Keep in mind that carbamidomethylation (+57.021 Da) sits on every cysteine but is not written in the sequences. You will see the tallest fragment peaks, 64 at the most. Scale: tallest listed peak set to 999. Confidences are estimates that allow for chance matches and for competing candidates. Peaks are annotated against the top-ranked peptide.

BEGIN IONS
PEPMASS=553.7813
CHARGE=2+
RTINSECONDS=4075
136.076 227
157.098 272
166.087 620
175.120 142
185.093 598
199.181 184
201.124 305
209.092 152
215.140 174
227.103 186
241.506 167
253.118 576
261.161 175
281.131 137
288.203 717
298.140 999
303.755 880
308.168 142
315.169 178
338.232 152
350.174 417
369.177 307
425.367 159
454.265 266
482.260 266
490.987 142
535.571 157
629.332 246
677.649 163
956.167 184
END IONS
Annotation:
ion	m/z
y1	166.087
y2	253.118
y3	350.174
b3	298.140
b4	369.177
b5	482.260
b6	629.332
a5	454.265
Best candidate: APEALFQPSF, almost certain
Chemical formula: C53H75N11O15
Precursor mass error: +3.3 ppm
Explained intensity: 40%
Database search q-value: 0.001
Measured neutral mass: 1105.548 Da
Cleavage: one end was not made by the enzyme
Order not shown by the fragments: A1-E3

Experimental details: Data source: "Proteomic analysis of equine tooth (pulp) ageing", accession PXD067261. Organism(s): Equus caballus. Sample conditions: material: dental pulp of cheek tooth; extract: guanidine hydrochloride extract. For digestion, trypsin was used. What were the spectra measured on? Q Exactive HF.